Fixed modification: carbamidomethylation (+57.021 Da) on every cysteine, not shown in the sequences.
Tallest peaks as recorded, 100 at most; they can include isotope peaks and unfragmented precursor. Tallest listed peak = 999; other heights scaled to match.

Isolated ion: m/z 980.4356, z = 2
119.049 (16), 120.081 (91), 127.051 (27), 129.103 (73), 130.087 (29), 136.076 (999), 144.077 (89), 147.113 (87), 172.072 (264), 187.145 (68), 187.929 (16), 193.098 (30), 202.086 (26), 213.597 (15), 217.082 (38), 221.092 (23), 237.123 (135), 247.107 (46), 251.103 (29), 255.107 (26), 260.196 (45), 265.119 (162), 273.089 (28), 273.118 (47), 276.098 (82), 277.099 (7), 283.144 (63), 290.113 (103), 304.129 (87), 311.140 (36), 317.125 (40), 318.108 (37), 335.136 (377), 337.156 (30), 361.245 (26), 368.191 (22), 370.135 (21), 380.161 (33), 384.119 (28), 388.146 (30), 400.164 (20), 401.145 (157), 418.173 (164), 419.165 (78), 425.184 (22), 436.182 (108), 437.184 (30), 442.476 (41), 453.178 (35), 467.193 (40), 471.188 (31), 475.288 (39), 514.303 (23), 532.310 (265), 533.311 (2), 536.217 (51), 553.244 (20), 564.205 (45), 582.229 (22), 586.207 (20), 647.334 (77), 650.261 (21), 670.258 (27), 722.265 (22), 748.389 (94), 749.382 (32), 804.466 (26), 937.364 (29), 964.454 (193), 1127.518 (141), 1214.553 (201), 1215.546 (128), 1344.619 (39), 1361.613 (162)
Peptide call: NGYTYFSYSETDGNTIK
Posterior probability: 99%
Formula: C87H122N20O32; Calculated monoisotopic mass: 1958.8534 Da; Mass error: +1.7 ppm; Explained intensity: 74%
Identified fragments: 136.076: imm(Y); 335.136: b3; 532.310: y5; 172.072: b2; 1214.553: y11; 964.454: y9; 418.173: b4-H2O; 265.119: int(YT); 1361.613: y12; 1127.518: y10; 237.123: int(YT-CO); 436.182: b4; 748.389: y7; 120.081: imm(F); 144.077: a2; 147.113: y1; 647.334: y6; 129.103: y1-H2O; 283.144: int(YF-CO); 273.118: int(GNT); 247.107: int(YT-H2O); 260.196: y2; 317.125: b3-H2O; 475.288: y4; 217.082: int(SE); 318.108: b3-NH3; 311.140: int(YF); 388.146: int(TDGN); 193.098: int(GY-CO); 437.184: b4 isotope; 130.087: y1-NH3; 251.103: int(SY); 361.245: y3; 255.107: int(GNT-H2O); 221.092: int(GY); 514.303: y5-H2O; 533.311: y5 isotope

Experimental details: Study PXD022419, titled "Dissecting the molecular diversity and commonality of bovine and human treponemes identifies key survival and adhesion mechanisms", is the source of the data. Experimental condition: material: cell pellet. The sample was digested using trypsin. Tandem mass spectra were obtained on Q Exactive.